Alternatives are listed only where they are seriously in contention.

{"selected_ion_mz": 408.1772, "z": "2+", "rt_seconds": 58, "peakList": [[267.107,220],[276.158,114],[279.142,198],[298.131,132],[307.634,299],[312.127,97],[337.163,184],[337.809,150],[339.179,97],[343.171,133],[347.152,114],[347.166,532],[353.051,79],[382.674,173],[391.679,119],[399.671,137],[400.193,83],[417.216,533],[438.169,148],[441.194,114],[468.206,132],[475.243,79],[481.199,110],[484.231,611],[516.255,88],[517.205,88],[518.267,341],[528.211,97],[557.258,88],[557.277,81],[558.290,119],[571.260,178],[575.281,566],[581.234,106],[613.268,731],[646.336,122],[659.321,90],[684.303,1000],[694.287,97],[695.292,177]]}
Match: MAEHGDR
Probability: 98%
Modified residues: none; Elemental formula: C31H50N12O12S; Matched intensity: 37%; From protein: Cytochrome P450 (CCNA_02579, A0A0H3CA52); Organism: Caulobacter vibrioides
Matched peaks:
- 684.303: y6
- 613.268: y5
- 484.231: y4
- 347.166: y3
- 399.671: precursor-17^2+
- 298.131: y5-18^2+

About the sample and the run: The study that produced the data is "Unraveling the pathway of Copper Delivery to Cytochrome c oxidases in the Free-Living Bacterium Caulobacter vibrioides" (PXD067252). The sample analysed here came from Caulobacter vibrioides NA1000. The sample: strain: NA1000; material: whole cells. Protease: trypsin. The instrument in this experiment was timsTOF Pro.